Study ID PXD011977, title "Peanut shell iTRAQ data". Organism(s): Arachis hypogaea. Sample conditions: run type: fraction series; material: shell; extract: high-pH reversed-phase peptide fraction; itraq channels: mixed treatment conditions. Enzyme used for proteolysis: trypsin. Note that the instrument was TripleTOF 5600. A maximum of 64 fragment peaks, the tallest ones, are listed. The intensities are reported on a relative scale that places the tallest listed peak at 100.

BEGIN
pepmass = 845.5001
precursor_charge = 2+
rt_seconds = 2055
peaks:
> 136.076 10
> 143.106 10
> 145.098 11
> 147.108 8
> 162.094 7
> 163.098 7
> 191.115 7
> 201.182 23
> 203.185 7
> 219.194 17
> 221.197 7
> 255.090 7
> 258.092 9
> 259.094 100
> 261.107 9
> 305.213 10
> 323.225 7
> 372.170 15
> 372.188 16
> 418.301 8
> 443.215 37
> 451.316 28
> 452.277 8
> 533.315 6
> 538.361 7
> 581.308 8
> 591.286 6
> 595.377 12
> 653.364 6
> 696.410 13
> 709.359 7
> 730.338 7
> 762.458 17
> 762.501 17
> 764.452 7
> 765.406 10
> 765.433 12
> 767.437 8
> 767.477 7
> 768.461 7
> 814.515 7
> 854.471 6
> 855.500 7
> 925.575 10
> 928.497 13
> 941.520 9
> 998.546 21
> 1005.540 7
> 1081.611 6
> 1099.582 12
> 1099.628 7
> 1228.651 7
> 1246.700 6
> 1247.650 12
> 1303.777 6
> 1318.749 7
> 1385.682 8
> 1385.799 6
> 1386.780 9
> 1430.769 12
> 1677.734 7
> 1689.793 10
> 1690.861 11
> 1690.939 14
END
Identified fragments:
451.316: y_1
762.501: y_4
928.497: b_5
765.433: b_4
136.076: Y immonium
925.575: y_5
305.213: whole tag
452.277: b_1
Proposed peptide: [iTRAQ8plex]-FEAIYPTLK[iTRAQ8plex], fairly confident, 90%
Modified residues: an iTRAQ 8-plex tag on the N-terminus and an iTRAQ 8-plex tag on K9
Formula: C67[13C]14H128N16[15N]2O20
Monoisotopic mass: 1688.9963 Da
Precursor error: -6.3 ppm
Explained intensity: 14%
Cleavages seen: 4 of 8
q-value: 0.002
Protein: Transmembrane protein (Ahy_A03g010258, A0A445DLS6)
Protein positions: 414-422
Taxon: Arachis hypogaea